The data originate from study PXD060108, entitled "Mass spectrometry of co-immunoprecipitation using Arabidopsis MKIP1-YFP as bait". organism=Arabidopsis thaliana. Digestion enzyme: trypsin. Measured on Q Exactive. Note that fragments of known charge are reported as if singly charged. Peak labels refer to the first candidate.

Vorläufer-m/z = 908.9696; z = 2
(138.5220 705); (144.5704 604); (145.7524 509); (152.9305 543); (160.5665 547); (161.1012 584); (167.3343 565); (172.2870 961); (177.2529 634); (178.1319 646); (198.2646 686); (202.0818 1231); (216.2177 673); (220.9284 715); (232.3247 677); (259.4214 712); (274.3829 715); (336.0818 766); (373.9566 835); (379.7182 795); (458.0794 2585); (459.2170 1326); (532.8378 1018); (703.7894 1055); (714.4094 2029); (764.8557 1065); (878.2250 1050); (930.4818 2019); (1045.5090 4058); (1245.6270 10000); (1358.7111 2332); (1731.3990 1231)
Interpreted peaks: y6 (714.4094); y8 (930.4818); y9 (1045.5090); y11 (1245.6270); y12 (1358.7111); b5 (459.2170)
Call: SSGNLLSIDSEPIEISR (fairly confident, 90%)
Calculated monoisotopic mass: 1815.9214 Da
Intensity explained: 50%
Bond coverage: 5 of 16
Measured neutral mass: 1815.925 Da
Stretches of unproven order: S1-L5, S7-I8, S10-E11, P12-R17